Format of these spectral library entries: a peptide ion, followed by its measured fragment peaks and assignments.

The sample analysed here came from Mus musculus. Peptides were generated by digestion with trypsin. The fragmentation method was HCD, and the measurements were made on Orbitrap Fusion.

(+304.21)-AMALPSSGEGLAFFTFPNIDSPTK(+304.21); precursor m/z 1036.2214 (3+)
120.081; 11 <immonium F>
173.500; 36
187.071; 2 <int GE>
191.118; 2
204.087; 2
212.103; 12 <int PN>
230.171; 3
231.113; 5
244.094; 4 <int GEG>
254.114; 2
305.216; 3 <intact tag>
325.187; 5 <int PNI>
376.253; 7 <b1>
378.183; 5
394.740; 2
440.214; 4 <int PNID>
449.222; 2
451.322; 14 <y1>
458.188; 8 <int PSSGE>
477.030; 2
477.115; 2
479.189; 3
497.199; 3
501.276; 4
507.294; 11 <b2>
515.211; 22 <int PSSGEG>
527.247; 2 <int PNIDS>
550.337; 3 <a3>
574.803; 3
578.331; 34 <b3>
588.335; 4 <y8^2>
594.308; 4
600.301; 3
603.312; 8
603.813; 8
610.284; 3
628.295; 10
649.423; 30 <y3>
650.850; 3
659.858; 2
663.422; 5 <a4>
686.869; 4
690.412; 3
691.416; 100 <b4>
693.414; 5
695.373; 3
699.332; 8
736.455; 26 <y4>
851.482; 15 <y5>
875.501; 5 <b6>
945.514; 2
962.538; 3 <b7>
964.567; 5 <y6>
1038.509; 2
1078.609; 3 <y7>
1148.594; 4 <b9>
1157.653; 3 <y8-18>
1158.645; 3 <y8-17>
1175.663; 25 <y8>
1205.619; 13 <b10>
1318.708; 8 <b11>
1322.729; 3 <y9>
1389.740; 5 <b12>
1683.883; 2 <b14>
P(correct): 99%

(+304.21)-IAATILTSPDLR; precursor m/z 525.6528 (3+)
120.081; 2
156.114; 3
158.093; 3 <y1-17>
161.093; 2
171.077; 2
173.496; 9
173.505; 4
175.119; 17 <y1>
187.144; 7 <int TI-28>
197.129; 4 <int TI-18>
201.123; 2
213.087; 8 <int PD>
215.140; 3 <int TI>
226.119; 3
230.171; 2
250.646; 5 <y4^2>
271.177; 7 <y2-17>
280.691; 2
288.185; 3
288.204; 100 <y2>
300.120; 4 <int SPD>
302.172; 3 <int LTS>
305.215; 6 <intact tag>
308.213; 3
322.210; 8
326.172; 5 <int PDL>
330.722; 2
331.216; 3
364.754; 14
378.753; 4
386.204; 3 <y3-17>
390.305; 8 <a1>
403.231; 3 <y3>
418.300; 34 <b1>
451.322; 10
483.258; 10 <y4-17>
489.337; 37 <b2>
500.284; 17 <y4>
532.382; 3 <a3>
559.371; 5
560.375; 45 <b3>
587.316; 26 <y5>
617.396; 10
633.427; 9 <a4>
642.410; 4
643.411; 54 <b4-18>
644.340; 2
660.423; 7
661.422; 84 <b4>
670.353; 3 <y6-18>
679.433; 2
688.363; 66 <y6>
696.391; 9
698.349; 4
730.478; 3
746.511; 4 <a5>
756.495; 15 <b5-18>
773.510; 3
774.507; 20 <b5>
783.437; 10 <y7-18>
795.453; 2
796.461; 2
801.447; 41 <y7>
914.531; 5 <y8>
P(correct): 99%